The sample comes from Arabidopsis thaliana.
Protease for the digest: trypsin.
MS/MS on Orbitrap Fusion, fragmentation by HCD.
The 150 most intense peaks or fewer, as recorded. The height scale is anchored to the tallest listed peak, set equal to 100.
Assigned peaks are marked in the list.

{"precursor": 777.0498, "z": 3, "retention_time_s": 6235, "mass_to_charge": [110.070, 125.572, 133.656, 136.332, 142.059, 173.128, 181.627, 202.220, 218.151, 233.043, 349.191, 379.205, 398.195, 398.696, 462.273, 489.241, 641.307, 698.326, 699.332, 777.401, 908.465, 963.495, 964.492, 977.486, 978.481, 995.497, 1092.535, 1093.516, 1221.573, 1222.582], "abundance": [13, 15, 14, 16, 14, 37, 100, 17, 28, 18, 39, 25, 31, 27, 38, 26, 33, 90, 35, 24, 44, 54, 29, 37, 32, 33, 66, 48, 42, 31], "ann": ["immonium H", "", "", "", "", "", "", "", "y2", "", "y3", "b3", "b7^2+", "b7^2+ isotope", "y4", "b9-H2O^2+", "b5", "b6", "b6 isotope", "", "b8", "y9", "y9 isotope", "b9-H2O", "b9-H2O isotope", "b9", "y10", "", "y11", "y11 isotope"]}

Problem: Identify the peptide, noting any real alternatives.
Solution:
- LHQDFGPLSLEEDDASLLMAK (confidence 99%)

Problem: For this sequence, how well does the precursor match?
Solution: Compared with the calculated m/z (777.0509), the error amounts to -1.4 ppm.